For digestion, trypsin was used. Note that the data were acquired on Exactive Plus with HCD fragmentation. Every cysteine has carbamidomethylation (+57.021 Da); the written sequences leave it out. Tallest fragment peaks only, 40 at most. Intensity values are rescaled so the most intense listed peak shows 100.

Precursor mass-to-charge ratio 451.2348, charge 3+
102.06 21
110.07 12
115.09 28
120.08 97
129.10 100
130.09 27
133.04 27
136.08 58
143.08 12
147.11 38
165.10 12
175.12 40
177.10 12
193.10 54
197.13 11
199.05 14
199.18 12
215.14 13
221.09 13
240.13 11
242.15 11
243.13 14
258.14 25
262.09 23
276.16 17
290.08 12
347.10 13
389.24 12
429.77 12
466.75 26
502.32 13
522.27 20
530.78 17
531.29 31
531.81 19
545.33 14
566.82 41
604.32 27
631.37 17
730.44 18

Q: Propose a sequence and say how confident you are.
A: CEGFKVELIEK
Assignment confidence: confident

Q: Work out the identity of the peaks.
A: 102.06 is Imm-E; 120.08 is Imm-F; 129.10 is y1-H2O; 130.09 is y1-NH3; 133.04 is a1; 147.11 is y1; 258.14 is y2-H2O; 262.09 is a2; 276.16 is y2; 290.08 is b2; 347.10 is b3; 389.24 is y3; 429.77 is y7++; 502.32 is y4; 631.37 is y5; 730.44 is y6

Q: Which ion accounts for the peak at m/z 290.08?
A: m/z 290.08 is assigned as b2, that is, the first 2 residues (CE), charge 1+.

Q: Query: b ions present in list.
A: b2 and b3.

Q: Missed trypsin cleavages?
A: 1 found, after K5.

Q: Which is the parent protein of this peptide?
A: AAA+ ATPase domain-containing protein (Moth_0638, Q2RKS3), residues 1048 to 1058.